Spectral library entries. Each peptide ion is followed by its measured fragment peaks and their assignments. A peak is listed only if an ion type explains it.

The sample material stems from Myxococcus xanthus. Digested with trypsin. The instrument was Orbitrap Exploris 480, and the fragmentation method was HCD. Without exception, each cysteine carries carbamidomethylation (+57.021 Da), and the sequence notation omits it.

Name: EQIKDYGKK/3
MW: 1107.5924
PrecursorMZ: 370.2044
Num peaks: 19
257.199 6 y2-H2O
275.211 8 y2
305.667 16 y5^2
314.222 7 y3-H2O
332.230 64 y3
353.188 12 b3-H2O
360.709 22 y6-H2O^2
361.204 62 y6-NH3^2
364.203 100 prec-H2O^3
417.248 11 y7-H2O^2
426.256 42 y7^2
464.218 6 int. KDYG
481.281 13 b4-H2O
481.767 38 y8-NH3^2
495.294 35 y4
592.309 21 y5-H2O
596.307 58 b5-H2O
610.321 69 y5
738.419 24 y6
Match probability: 0.99

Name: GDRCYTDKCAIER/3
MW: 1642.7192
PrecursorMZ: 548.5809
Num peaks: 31
287.135 5 y2-NH3
304.163 9 y2
315.655 4 y5-H2O^2
324.662 14 y5^2
329.156 5 b3
377.152 4 b6^2
388.709 20 y6^2
417.246 25 y3
446.222 5 y7^2
488.283 72 y4
489.190 7 b4
489.711 4 b8-H2O^2
490.209 5 b8-NH3^2
491.231 13 y11^3
542.578 39 prec-H2O^3
569.722 5 b9-H2O^2
578.727 15 b9^2
614.246 6 b10^2
624.258 5 a5
631.290 4 y5-NH3
648.313 100 y5
652.241 12 b5
658.295 4 y10^2
725.307 4 a6
735.289 6 b6-H2O
753.293 16 b6
776.406 13 y6
850.323 5 b7-H2O
868.325 65 b7
891.431 12 y7
996.421 17 b8
Match probability: 0.99